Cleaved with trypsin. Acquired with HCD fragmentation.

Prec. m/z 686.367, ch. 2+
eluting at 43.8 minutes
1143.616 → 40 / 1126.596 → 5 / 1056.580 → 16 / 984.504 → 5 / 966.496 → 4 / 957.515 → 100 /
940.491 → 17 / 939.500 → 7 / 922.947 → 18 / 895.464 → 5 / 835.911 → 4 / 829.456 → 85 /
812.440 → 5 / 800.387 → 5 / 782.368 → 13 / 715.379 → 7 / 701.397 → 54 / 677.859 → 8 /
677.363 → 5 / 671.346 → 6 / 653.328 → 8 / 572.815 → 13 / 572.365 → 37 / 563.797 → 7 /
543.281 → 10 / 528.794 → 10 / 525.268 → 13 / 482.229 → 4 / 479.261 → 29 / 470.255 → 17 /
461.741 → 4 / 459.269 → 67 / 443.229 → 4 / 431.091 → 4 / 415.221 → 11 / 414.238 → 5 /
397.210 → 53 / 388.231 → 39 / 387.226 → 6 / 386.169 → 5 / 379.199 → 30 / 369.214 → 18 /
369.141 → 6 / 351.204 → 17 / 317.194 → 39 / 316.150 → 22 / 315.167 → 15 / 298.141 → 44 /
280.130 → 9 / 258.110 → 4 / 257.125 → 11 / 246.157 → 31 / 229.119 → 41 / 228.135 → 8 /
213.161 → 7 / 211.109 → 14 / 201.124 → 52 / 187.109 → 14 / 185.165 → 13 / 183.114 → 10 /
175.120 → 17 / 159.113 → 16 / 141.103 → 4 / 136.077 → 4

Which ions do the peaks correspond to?
159.113 (internal VS-28), 175.120 (y1), 187.109 (internal VS), 201.124 (a2), 211.109 (b2-18), 228.135 (internal VQ), 229.119 (b2), 246.157 (y2), 257.125 (internal QQ), 258.110 (internal QQ(+0.98)), 298.141 (b3-18), 315.167 (internal SVQ), 316.150 (b3), 317.194 (y3), 351.204 (y7^2), 386.169 (internal QQQ(+0.98)), 387.226 (a4), 388.231 (y4), 397.210 (b4-18), 414.238 (internal VSVQ), 415.221 (b4), 443.229 (internal SVQQ), 459.269 (y5), 479.261 (y9^2), 525.268 (b5-18), 528.794 (y10^2), 543.281 (b5), 563.797 (y11-17^2), 653.328 (b6-18), 677.363 (prec-18^2), 677.859 (prec-17^2), 701.397 (y7), 782.368 (b7-18), 800.387 (b7), 829.456 (y8), 940.491 (y9-17), 957.515 (y9), 966.496 (b9-18), 984.504 (b9), 1056.580 (y10), 1126.596 (y11-17), 1143.616 (y11)

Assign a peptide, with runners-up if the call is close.
EVSVQQQ(+0.98)IAAAAR
Chance of being right: 99%
Other contenders: n/a